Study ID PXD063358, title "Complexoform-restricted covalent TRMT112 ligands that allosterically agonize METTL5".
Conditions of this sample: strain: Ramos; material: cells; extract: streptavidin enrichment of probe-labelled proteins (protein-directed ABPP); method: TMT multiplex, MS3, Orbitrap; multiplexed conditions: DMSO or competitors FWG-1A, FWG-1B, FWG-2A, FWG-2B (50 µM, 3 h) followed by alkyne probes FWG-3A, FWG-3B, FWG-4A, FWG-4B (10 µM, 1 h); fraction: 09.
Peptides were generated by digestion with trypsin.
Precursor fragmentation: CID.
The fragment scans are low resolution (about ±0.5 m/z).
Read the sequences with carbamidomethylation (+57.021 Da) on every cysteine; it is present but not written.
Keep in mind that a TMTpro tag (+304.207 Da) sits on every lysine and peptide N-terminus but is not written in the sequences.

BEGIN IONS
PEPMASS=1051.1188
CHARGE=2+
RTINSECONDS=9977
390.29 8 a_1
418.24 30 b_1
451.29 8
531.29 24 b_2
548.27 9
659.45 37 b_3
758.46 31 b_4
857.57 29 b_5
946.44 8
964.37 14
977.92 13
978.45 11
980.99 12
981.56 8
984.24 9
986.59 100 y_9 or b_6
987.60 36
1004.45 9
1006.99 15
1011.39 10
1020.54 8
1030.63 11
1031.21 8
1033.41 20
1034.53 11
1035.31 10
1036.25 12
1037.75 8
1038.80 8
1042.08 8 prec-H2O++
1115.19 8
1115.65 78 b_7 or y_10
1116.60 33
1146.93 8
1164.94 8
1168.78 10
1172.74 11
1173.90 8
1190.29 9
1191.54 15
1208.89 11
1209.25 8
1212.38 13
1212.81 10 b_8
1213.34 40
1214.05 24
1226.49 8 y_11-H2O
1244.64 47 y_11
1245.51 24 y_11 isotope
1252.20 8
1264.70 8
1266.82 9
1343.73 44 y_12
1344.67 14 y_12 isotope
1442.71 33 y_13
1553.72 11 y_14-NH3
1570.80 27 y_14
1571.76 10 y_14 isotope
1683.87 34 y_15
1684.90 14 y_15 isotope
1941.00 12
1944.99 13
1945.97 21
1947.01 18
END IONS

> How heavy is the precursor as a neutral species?
Evaluating 2 × (m/z − 1.00728) gives 2100.223 Da.

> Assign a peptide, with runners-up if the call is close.
- LLQVVEEPQALAAFLR - 99%